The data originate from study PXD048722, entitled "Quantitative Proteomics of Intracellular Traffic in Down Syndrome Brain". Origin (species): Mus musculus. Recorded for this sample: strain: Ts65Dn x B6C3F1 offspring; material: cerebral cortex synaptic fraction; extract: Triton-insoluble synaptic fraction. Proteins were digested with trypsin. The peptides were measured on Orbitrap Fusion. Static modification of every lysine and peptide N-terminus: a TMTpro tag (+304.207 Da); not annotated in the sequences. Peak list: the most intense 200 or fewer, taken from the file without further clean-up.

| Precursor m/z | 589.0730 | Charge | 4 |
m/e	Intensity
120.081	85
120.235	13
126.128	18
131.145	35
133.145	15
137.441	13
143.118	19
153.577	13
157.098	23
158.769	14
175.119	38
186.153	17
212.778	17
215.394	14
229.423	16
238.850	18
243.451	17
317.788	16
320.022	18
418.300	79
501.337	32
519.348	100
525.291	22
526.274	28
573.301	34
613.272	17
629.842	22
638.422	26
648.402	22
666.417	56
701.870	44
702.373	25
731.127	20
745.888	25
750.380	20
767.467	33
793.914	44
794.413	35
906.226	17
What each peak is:
mz,ion
175.119,y1 +R
573.301,y10++
629.842,y11++ +I
701.870,y13++ +SG
793.914,y15++ +PS
418.300,b1 +I
519.348,b2 +T
666.417,b3 +F
767.467,b4 +T
525.291,y4-H2O
526.274,y4-NH3
501.337,b2-H2O
648.402,b3-H2O
638.422,a3
120.081,F immonium
126.128,reporter
131.145,reporter
133.145,reporter
702.373,y13++ M+1
794.413,y15++ M+1
Best match: ITFTPSSGISSEVTVPRDR
Confidence: 0.90
Alternatives: none close
Molecular formula: C96[13C]7H170N26[15N]2O34
Calculated monoisotopic mass: 2352.2610 Da
Mass error: +0.8 ppm
Intensity explained: 71%
Taxon: Mus musculus
Observed mass: 2352.263 Da